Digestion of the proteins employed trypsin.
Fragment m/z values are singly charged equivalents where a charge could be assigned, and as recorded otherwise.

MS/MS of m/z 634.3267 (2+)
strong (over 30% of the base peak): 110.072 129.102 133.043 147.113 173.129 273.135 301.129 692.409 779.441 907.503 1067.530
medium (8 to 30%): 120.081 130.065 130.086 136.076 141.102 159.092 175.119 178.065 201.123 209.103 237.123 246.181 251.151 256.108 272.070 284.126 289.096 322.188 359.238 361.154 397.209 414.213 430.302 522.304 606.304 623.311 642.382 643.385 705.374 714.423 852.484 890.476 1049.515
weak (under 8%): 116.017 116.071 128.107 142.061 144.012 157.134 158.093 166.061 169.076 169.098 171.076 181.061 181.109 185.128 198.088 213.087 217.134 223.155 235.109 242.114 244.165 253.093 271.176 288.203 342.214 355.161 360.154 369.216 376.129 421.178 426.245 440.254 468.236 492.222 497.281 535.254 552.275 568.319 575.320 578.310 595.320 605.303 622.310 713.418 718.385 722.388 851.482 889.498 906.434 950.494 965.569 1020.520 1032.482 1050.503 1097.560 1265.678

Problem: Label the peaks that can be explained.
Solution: y1 175.119 | y2 288.203 | y3 359.238 | y4 522.304 | y6 692.409 | y7 779.441 | y8 907.503 | y9 1067.530 | b2 201.123 | b3 361.154 | y1-NH3 158.093 | y2-NH3 271.176 | y3-NH3 342.214 | y8-NH3 890.476 | y9-H2O 1049.515 | y9-NH3 1050.503 | a2 173.129 | internal C[+57.0215]QS 376.129 | imm. C(cam) 133.043 | imm. Y 136.076

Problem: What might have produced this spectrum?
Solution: {"SIC[+57.0215]QSGLYALR": "99%"}

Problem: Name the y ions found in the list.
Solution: y1, y2, y3, y4, y6, y7, y8 and y9.

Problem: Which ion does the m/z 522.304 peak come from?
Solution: The ion y4 gives the peak at m/z 522.304; it corresponds to the last 4 residues (YALR), charge 1+.